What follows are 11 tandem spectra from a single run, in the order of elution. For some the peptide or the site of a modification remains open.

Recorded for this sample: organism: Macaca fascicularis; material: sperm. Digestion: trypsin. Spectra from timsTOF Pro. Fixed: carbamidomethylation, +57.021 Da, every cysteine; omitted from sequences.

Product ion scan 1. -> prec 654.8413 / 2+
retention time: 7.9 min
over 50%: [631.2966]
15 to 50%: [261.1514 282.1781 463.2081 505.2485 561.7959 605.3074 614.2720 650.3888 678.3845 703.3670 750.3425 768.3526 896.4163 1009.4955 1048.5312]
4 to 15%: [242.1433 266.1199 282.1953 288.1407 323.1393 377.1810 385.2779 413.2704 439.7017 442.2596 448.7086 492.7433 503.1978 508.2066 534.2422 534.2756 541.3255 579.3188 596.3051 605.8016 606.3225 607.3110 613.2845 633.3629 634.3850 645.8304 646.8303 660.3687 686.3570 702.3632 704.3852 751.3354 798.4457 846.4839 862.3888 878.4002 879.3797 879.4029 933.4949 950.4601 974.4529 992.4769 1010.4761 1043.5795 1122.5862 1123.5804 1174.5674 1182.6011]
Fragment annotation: y2 261.1514, y4 463.2081, y5 534.2422, y6 631.2966, y7 768.3526, y8 896.4163, y8²⁺ 448.7086, y9 1009.4955, y9²⁺ 505.2485, y10 1122.5862, y10²⁺ 561.7959, y11²⁺ 605.3074, b4 413.2704, b5 541.3255, b6 678.3845, b8 846.4839, b9 933.4949, b10 1048.5312, y6-H2O 613.2845, y6-NH3 614.2720, y7-H2O 750.3425, y7-NH3 751.3354, y8-H2O 878.4002, y8-NH3 879.3797, y8-H2O²⁺ 439.7017, y9-NH3 992.4769, y11-H2O²⁺ 596.3051, b3-H2O 282.1781, b6-H2O 660.3687, a4 385.2779, a6 650.3888, p-H2O²⁺ 645.8304, internal-QH 266.1199, internal-SILQ 442.2596
Proposed sequence: VSILQHPASN[Deamidated]NK - 98%
Mods: deamidation on N10; Error: -11.7 ppm; Backbone bonds with an ion: 10 of 11; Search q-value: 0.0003; Order taken from the database: N11-K12

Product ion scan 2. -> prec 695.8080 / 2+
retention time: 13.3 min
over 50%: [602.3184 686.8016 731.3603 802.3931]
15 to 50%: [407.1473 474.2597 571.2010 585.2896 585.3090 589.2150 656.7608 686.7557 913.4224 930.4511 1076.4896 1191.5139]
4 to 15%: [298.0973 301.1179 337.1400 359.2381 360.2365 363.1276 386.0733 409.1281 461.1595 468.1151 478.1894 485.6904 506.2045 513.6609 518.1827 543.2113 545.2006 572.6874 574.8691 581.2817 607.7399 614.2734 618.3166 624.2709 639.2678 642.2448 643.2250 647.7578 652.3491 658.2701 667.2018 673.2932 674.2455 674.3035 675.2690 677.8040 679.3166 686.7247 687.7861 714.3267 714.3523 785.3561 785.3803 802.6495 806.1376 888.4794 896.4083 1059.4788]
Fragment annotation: y3 359.2381, y4 474.2597, y5 602.3184, y6 731.3603, y7 802.3931, y8 913.4224, y9 1076.4896, y10 1191.5139, b4 478.1894, b5 589.2150, y5-NH3 585.2896, y6-NH3 714.3267, y7-NH3 785.3803, y8-NH3 896.4083, y9-NH3 1059.4788, b3-NH3 298.0973, b4-NH3 461.1595, b5-H2O 571.2010, b6-H2O 642.2448, b6-NH3 643.2250, p-H2O²⁺ 686.8016, internal-QDYQ[Ammonia-loss] 518.1827
Proposed sequence: AQDYQ[Ammonia-loss]AEQDALR - 60%; else AQ[Ammonia-loss]DYQAEQDALR - 5%

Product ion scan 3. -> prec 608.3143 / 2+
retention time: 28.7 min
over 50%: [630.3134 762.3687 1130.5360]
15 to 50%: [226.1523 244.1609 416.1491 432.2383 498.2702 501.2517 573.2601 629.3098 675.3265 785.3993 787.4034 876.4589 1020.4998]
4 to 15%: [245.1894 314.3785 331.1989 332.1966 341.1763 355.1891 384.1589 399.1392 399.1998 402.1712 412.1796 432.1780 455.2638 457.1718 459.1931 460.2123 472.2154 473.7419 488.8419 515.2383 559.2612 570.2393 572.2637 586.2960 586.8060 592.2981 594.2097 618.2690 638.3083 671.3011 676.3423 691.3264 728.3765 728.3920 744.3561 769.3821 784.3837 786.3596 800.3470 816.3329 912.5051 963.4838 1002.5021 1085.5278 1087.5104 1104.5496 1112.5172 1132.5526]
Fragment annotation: y2 244.1609, y3 331.1989, y4 432.2383, y6 675.3265, y7 762.3687, y10²⁺ 501.2517, b4 341.1763, b8 784.3837, y2-H2O 226.1523, y7-H2O 744.3561, y11-NH3 1085.5278, internal-SGWT 432.1780
Proposed sequence: LTGS[Dehydrated]LSGWTSPK - 55%; else LT[Dehydrated]GSLSGWTSPK - 25%

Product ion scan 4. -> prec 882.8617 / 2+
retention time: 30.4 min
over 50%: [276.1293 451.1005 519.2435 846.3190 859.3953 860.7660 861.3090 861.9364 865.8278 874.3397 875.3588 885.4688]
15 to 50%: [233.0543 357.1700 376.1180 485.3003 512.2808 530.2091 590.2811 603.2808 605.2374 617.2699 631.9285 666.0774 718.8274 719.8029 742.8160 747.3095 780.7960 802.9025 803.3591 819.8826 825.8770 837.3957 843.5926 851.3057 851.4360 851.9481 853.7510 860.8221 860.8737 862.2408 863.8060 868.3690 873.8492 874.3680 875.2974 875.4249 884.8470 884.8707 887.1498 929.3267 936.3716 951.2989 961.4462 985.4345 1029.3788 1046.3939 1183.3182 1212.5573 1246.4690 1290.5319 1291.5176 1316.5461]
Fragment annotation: y4 519.2435, y5 590.2811, y8 985.4345, y11 1290.5319, b3 376.1180, b9 1046.3939, b11 1246.4690, b9-NH3 1029.3788, p-H2O²⁺ 873.8492, p-NH3²⁺ 874.3680
Proposed sequence: QCSVSMSEHEANTER - 35%

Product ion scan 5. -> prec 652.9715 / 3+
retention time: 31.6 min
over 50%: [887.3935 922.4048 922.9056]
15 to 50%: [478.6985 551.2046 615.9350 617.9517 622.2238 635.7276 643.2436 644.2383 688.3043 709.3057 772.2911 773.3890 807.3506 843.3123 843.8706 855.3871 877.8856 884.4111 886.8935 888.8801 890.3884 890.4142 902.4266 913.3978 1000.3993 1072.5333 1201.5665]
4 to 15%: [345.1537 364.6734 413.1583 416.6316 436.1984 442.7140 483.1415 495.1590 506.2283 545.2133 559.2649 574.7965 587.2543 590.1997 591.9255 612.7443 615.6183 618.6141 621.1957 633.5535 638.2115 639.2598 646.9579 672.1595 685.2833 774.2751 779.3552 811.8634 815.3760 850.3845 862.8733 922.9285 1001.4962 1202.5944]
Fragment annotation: y4 506.2283, y7 773.3890, y8 902.4266, y9 1001.4962, y10 1072.5333, y11 1201.5665, y16²⁺ 886.8935, y17²⁺ 922.4048, b9²⁺ 478.6985, y5-H2O 559.2649, y8-H2O 884.4111, y8-H2O²⁺ 442.7140, y16-H2O²⁺ 877.8856, y17-CH4SO²⁺ 890.4142, y17-H2O²⁺ 913.3978, p-H2O³⁺ 646.9579, y16²⁺ 13C 887.3935, y17²⁺ 13C 922.9056
Proposed sequence: IASEM[Oxidation]AHEAVELT[Dehydrated]AAEMR - 25%; else IASEM[Oxidation]AHEAVELTAAE[Dehydrated]MR - 10%

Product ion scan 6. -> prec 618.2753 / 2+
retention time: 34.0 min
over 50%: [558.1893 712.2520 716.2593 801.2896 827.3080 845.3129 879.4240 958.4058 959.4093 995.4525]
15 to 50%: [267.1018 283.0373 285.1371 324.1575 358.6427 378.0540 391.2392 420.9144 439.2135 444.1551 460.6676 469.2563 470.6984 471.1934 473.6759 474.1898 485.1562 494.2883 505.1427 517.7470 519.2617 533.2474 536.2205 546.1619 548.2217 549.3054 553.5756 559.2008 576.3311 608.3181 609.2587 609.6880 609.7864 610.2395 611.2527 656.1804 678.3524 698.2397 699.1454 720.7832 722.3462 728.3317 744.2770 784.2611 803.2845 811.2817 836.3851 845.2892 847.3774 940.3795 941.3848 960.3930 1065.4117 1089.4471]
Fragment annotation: y3 391.2392, y5 678.3524, y7 879.4240, b4 444.1551, b5 558.1893, b6 744.2770, b7 845.3129, b8 958.4058, b9 1089.4471, b7-H2O 827.3080, b8-H2O 940.3795, b8-NH3 941.3848
Proposed sequence: QMD[Dehydrated]SNWTLMK - 75%

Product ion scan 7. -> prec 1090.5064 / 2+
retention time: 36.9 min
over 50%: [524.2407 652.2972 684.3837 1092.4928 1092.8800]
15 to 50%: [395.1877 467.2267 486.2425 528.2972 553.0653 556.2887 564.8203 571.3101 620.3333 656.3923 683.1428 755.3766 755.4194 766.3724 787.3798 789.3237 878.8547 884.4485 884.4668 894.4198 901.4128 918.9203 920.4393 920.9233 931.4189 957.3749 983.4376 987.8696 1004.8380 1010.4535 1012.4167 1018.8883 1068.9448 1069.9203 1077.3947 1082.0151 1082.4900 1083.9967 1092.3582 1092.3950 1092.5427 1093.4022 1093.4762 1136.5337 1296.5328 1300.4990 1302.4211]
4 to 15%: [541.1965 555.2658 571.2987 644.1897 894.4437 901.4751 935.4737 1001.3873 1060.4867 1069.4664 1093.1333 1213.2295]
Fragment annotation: none
Proposed sequence: none found

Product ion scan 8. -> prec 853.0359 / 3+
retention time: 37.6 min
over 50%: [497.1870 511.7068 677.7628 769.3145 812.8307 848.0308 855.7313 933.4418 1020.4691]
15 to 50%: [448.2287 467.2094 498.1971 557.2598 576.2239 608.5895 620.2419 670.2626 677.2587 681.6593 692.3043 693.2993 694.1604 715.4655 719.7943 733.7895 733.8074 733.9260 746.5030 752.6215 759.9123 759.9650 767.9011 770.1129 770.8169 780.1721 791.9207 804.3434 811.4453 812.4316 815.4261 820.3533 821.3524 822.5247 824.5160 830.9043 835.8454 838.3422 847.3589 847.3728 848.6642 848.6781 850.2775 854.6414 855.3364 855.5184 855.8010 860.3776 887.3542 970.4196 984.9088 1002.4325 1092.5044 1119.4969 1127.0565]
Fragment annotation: y3 448.2287, y5 692.3043, y6 820.3533, y7 933.4418, y8 1020.4691, b10²⁺ 511.7068, b11²⁺ 576.2239, b13²⁺ 677.2587, b14²⁺ 733.7895, b15²⁺ 769.3145, b16²⁺ 812.8307, b17-H2O²⁺ 860.3776, p-NH3³⁺ 847.3589
Proposed sequence: QAAEDSAT[Dehydrated]EHESDIASLQEDLCR - 10%; else QAAEDS[Dehydrated]ATEHESDIASLQEDLCR - 5%; else QAAED[Dehydrated]SATEHESDIASLQEDLCR - 5%; else QAAE[Dehydrated]DSATEHESDIASLQEDLCR - 5%

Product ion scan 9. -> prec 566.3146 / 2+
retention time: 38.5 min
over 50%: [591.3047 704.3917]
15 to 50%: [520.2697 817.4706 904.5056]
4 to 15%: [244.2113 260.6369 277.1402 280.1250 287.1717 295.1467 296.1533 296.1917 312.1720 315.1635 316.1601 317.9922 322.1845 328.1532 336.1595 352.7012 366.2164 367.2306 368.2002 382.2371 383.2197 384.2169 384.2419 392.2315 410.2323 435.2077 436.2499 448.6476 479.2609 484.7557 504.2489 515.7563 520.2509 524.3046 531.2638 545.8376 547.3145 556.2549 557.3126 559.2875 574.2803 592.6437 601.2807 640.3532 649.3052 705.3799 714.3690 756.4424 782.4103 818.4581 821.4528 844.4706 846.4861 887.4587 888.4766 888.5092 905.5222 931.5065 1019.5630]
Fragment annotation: y2 312.1720, y3 383.2197, y4 520.2697, y5 591.3047, y5²⁺ 296.1533, y6 704.3917, y6²⁺ 352.7012, y7 817.4706, y8 904.5056, b3 315.1635, b9²⁺ 479.2609, y2-NH3 295.1467, y5-NH3 574.2803, b4-H2O 410.2323, b5-NH3 524.3046, b7-H2O²⁺ 366.2164, a3 287.1717, p-H2O²⁺ 557.3126, internal-IAH 322.1845
Proposed sequence: LNSLIAHAHR - 99%
Mods: none; Error: -14.3 ppm; Backbone bonds with an ion: 8 of 9; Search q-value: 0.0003; Order taken from the database: L1-N2

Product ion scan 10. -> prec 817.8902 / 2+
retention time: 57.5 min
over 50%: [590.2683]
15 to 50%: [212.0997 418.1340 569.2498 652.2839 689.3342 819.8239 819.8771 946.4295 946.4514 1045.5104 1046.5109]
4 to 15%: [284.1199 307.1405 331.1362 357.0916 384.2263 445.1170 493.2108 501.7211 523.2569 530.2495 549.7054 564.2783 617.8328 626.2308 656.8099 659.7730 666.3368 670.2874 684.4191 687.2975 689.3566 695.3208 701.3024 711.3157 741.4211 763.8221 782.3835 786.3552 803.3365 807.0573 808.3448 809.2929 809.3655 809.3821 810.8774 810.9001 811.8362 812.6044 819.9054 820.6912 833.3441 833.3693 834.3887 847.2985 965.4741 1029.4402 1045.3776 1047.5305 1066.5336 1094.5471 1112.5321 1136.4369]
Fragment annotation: y2 307.1405, y3 493.2108, y4 590.2683, y5 689.3342, y7 965.4741, y8 1066.5336, y11²⁺ 689.3566, b5 569.2498, b6 670.2874, b7 833.3693, b8 946.4514, b9 1045.5104, b6-H2O 652.2839, p-NH3²⁺ 809.3821, b9 13C 1046.5109
Proposed sequence: QES[Dehydrated]EITYLVPWCK - 30%; else QE[Dehydrated]SEITYLVPWCK - 25%; else QESE[Dehydrated]ITYLVPWCK - 25%

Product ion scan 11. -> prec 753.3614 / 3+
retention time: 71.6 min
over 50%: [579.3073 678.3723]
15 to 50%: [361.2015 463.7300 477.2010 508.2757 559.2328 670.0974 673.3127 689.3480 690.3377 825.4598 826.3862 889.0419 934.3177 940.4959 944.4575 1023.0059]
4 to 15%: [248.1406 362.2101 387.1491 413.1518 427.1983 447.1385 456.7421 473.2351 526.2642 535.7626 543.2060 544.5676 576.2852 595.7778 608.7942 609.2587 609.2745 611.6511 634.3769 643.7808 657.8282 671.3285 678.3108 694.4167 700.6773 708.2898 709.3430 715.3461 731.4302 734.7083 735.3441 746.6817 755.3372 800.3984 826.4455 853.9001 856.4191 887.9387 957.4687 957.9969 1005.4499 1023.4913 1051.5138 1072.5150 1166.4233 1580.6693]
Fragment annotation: y3 361.2015, y4 508.2757, y5 579.3073, y6 678.3723, y7 825.4598, y11²⁺ 657.8282, b5 559.2328, b8 944.4575, b10²⁺ 595.7778, y9-NH3 1051.5138, y9-NH3²⁺ 526.2642, b7-NH3 826.3862, b8-H2O²⁺ 463.7300, internal-EEQ 387.1491, internal-TVM[Oxidation]E 477.2010
Proposed sequence: ATEEQLK[Carbamyl]TVM[Oxidation]ENFVAFVDK - 30%; else [Carbamyl]-ATEEQLKTVM[Oxidation]ENFVAFVDK - 10%